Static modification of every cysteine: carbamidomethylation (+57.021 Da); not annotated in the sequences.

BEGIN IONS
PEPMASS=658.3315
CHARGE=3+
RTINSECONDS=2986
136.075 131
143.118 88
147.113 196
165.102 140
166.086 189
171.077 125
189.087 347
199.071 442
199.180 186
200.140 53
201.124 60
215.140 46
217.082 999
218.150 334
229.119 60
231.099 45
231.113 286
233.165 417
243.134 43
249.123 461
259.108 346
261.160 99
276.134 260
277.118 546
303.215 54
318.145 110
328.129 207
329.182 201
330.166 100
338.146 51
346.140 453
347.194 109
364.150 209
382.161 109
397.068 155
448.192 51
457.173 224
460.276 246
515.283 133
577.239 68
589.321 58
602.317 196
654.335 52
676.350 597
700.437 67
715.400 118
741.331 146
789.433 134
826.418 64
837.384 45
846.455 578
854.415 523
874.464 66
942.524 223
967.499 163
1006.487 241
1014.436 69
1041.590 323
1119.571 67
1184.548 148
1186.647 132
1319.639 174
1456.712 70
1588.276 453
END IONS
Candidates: {"IFQQHAELCGLSEIEAK": "confident"}
PTMs: only the fixed ones; Molecular formula: C86H137N23O28S; Calculated monoisotopic mass: 1971.9724 Da; Bonds covered: 13 of 16; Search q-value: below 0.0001; Neutral mass: 1971.973 Da; Order not fixed by the main ion series: I1-F2, A6-E7
Matched peaks: [(147.113, "y1"), (200.140, "y2-H2O"), (201.124, "y2-NH3"), (218.150, "y2"), (233.165, "a2"), (261.160, "b2"), (329.182, "y3-H2O"), (330.166, "y3-NH3"), (338.146, "HAE internal"), (347.194, "y3"), (460.276, "y4"), (589.321, "y5"), (654.335, "b5"), (676.350, "y6"), (789.433, "y7"), (826.418, "a7"), (837.384, "b7-NH3"), (846.455, "y8"), (854.415, "b7"), (967.499, "b8"), (1006.487, "y9"), (1119.571, "y10"), (1184.548, "b10"), (1319.639, "y12"), (1456.712, "y13")]

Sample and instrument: Sample: Schistosoma mansoni. Recorded for this sample: material: esophageal fragment; time: adult, 45 days after mouse infection. Digestion: trypsin.